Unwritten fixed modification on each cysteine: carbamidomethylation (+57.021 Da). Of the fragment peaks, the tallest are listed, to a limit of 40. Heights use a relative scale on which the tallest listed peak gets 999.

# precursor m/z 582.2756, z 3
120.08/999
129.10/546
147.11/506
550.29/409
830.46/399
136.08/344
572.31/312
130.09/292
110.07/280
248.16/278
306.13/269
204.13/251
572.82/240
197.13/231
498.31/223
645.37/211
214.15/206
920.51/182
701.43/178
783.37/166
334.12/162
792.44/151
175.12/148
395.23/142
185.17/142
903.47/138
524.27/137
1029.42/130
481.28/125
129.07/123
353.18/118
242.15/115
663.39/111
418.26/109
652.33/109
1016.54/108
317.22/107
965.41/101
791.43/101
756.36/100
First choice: KQIQFADDM[+15.9949]QEFTK, secure
Explained intensity: 41%; Bond coverage: 8 of 13; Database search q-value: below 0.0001; Species: Homo sapiens; Measured neutral mass: 1743.805 Da; Residues whose order the peaks leave open: K1-Q4, D7-M9
Assignments:
b2-H2O++	120.08
y1-H2O	129.10
y1-NH3	130.09
y1	147.11
y2	248.16
y3	395.23
b4-NH3	481.28
b4	498.31
y4	524.27
b5	645.37
y5	652.33
y8	1029.42

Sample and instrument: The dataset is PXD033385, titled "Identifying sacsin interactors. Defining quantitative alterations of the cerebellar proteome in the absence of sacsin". The study covers Homo sapiens and Mus musculus. Protease: trypsin. Acquired with HCD fragmentation.